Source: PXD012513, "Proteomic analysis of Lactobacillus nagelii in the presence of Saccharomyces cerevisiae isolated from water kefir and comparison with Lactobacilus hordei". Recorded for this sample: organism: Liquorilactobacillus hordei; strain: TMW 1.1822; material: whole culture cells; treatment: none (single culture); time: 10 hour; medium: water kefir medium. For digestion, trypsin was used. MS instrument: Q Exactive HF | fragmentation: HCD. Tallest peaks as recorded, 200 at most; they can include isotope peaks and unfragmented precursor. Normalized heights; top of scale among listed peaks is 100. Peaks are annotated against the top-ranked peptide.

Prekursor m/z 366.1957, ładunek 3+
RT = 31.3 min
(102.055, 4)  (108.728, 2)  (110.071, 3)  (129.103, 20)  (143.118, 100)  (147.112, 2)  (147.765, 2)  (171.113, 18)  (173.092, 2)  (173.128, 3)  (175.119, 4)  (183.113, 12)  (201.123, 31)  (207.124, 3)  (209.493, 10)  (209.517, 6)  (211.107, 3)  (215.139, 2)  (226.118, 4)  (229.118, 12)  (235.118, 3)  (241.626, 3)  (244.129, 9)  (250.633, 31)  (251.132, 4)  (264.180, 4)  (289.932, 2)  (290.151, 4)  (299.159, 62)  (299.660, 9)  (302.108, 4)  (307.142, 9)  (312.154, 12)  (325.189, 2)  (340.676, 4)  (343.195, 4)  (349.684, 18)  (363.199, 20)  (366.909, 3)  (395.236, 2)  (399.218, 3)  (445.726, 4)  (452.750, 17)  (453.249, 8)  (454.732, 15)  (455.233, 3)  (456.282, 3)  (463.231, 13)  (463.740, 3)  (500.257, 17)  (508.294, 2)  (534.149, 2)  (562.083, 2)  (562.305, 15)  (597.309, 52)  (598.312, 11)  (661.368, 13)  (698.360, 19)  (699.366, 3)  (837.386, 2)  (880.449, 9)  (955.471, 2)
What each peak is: 175.119 (y1), 363.199 (y3), 500.257 (y4), 250.633 (y4^2+), 597.309 (y5), 299.159 (y5^2+), 698.360 (y6), 349.684 (y6^2+), 463.740 (y8^2+), 171.113 (b2), 399.218 (b4), 241.626 (y4-H2O^2+), 290.151 (y5-H2O^2+), 340.676 (y6-H2O^2+), 454.732 (y8-H2O^2+), 143.118 (a2), 173.128 (internal VT-CO), 183.113 (internal VT-H2O), 201.123 (internal VT), 207.124 (internal PH-CO), 211.107 (internal EV-H2O), 229.118 (internal EV), 235.118 (internal PH), 102.055 (immonium E), 110.071 (immonium H), 251.132 (y4^2+ 13C), 299.660 (y5^2+ 13C), 455.233 (y8-H2O^2+ 13C), 598.312 (y5 13C), 699.366 (y6 13C)
Possible peptides:
- GLEVTPHSTR, 99%
Mods: none | Theoretical neutral mass: 1095.5673 Da | Error: -1.8 ppm | Bond coverage: 6 of 9 | Protein: Trigger factor (tig, A0A3S6QQN0) | Observed mass: 1095.565 Da | Order taken from the database: G1-L2, E3-V4, S8-T9